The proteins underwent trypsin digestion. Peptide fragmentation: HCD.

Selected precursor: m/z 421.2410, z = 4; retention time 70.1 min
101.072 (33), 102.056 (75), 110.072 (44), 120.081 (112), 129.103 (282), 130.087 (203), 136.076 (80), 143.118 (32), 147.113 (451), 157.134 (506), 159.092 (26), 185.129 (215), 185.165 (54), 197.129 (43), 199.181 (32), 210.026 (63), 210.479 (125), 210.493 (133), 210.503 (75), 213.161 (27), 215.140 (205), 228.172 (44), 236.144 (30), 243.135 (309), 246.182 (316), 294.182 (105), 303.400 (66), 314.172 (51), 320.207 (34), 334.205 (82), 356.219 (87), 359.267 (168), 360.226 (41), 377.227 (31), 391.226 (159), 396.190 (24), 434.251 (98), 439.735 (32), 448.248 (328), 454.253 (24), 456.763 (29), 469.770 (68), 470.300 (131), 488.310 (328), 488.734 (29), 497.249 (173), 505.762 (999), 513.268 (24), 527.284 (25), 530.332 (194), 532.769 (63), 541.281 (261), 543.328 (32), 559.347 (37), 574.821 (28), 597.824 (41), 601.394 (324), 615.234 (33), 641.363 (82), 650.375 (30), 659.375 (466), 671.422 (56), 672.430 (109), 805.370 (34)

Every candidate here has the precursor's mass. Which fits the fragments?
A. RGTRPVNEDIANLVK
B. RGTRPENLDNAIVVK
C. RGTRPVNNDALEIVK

C (RGTRPVNNDALEIVK).

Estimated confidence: 99%
Peaks accounted for:
m/z 147.113: y1
m/z 246.182: y2
m/z 359.267: y3
m/z 488.310: y4
m/z 601.394: y5
m/z 672.430: y6
m/z 236.144: b4^2+
m/z 334.205: b6^2+
m/z 391.226: b7^2+
m/z 448.248: b8^2+
m/z 505.762: b9^2+
m/z 541.281: b10^2+
m/z 597.824: b11^2+
m/z 129.103: y1-H2O
m/z 130.087: y1-NH3
m/z 228.172: y2-H2O
m/z 470.300: y4-H2O
m/z 454.253: b4-NH3
m/z 650.375: b6-NH3
m/z 439.735: b8-NH3^2+
m/z 497.249: b9-NH3^2+
m/z 532.769: b10-NH3^2+
m/z 157.134: AL-CO internal
m/z 185.129: AL internal
m/z 185.165: IV-CO internal
m/z 197.129: PV internal
m/z 213.161: IV internal
m/z 215.140: LE-CO internal
m/z 243.135: LE internal
m/z 314.172: ALE internal
m/z 356.219: LEI internal
m/z 102.056: Imm-E